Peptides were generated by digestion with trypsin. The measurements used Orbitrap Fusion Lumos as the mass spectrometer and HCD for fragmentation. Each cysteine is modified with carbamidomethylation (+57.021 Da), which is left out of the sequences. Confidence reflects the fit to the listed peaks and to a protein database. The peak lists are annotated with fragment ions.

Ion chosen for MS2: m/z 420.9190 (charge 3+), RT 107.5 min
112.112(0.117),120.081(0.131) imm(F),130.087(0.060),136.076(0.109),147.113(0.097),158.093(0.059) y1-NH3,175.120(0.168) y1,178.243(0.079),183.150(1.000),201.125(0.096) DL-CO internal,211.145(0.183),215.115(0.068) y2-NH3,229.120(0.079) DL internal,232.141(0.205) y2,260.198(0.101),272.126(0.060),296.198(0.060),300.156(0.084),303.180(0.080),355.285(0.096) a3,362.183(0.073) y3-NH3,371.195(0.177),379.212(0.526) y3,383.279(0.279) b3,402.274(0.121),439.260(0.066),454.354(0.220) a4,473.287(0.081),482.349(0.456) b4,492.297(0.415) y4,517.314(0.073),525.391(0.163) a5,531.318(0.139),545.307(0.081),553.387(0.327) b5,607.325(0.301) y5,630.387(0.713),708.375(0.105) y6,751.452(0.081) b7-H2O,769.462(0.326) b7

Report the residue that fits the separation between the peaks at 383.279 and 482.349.
The match is valine (V): gap 99.070, residue mass 99.068.

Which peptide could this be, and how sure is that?
RILVATDLFGR
Match confidence: 0.99